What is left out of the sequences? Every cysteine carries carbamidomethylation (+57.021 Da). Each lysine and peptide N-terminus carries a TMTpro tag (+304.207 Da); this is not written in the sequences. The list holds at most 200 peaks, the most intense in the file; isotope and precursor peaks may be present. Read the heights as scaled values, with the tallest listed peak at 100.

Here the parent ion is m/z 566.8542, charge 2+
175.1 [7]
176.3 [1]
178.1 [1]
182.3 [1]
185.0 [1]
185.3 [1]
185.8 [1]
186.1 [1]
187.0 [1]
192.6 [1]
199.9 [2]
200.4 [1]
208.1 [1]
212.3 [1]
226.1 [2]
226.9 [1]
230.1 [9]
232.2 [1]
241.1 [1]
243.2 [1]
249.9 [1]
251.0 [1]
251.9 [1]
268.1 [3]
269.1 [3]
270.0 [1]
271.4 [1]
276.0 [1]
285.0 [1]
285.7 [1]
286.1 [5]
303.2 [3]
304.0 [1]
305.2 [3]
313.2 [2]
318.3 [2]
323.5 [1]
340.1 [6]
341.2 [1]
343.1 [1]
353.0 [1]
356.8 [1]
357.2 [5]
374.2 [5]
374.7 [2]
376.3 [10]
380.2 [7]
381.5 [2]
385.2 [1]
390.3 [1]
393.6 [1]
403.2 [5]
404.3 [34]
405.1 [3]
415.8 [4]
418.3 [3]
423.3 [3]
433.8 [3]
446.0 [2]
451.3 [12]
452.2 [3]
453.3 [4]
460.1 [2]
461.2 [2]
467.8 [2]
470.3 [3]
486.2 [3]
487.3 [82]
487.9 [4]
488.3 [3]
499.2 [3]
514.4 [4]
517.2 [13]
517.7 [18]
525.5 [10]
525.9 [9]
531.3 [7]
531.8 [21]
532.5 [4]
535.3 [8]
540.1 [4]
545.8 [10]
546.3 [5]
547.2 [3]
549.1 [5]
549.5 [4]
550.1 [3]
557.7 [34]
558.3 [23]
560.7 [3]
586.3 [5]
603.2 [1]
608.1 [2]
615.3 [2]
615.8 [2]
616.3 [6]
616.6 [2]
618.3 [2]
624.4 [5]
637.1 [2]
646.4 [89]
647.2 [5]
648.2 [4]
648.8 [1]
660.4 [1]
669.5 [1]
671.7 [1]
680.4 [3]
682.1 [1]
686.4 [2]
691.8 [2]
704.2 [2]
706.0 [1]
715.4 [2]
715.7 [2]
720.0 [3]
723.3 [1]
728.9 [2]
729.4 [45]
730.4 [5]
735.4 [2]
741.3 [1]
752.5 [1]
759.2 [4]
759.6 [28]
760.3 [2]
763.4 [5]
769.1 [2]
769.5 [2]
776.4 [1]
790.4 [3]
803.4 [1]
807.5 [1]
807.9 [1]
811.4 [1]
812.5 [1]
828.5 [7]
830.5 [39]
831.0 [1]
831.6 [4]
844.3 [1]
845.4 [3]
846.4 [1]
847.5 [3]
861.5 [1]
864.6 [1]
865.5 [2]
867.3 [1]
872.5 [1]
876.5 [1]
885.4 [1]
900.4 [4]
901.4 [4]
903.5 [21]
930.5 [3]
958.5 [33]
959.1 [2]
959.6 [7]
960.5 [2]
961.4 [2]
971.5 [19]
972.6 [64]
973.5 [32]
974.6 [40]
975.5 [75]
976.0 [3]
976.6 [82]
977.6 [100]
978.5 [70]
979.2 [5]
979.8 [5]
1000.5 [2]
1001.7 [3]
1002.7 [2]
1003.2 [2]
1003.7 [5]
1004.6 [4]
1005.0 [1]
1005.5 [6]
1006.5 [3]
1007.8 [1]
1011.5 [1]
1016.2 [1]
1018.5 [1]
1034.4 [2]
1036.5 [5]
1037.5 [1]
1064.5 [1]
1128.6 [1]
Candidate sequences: {"VLELAQR": 0.99}
Molecular formula: C44[13C]7H90N12[15N]2O14; Monoisotopic mass: 1131.6936 Da; Mass error: +0.2 ppm; Share of listed intensity explained: 32%; Bonds covered: 6 of 6; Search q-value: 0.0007; Stretches of unproven order: none
Labelled peaks:
* 175.1 = y(1)+
* 303.2 = y(2)+
* 357.2 = y(3)-NH3+
* 374.2 = y(3)+
* 376.3 = a(1)+
* 404.3 = b(1)+
* 405.1 = b(1)+ isotope
* 470.3 = y(4)-NH3+
* 487.3 = y(4)+
* 517.2 = b(2)+
* 557.7 = precursor-H2O++
* 616.3 = y(5)+
* 646.4 = b(3)+
* 729.4 = y(6)+
* 730.4 = y(6)+ isotope
* 759.6 = b(4)+
* 830.5 = b(5)+
* 958.5 = b(6)+

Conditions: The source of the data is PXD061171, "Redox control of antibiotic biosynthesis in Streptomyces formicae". organism=Streptomyces formicae. Sample conditions: material: whole-cell biomass; medium: SFM agar; time: 5 days growth. The digest was prepared with trypsin. Fragmentation was carried out by CID, with Orbitrap Eclipse as the instrument. Low-resolution MS/MS; allow 0.5 m/z on fragment masses.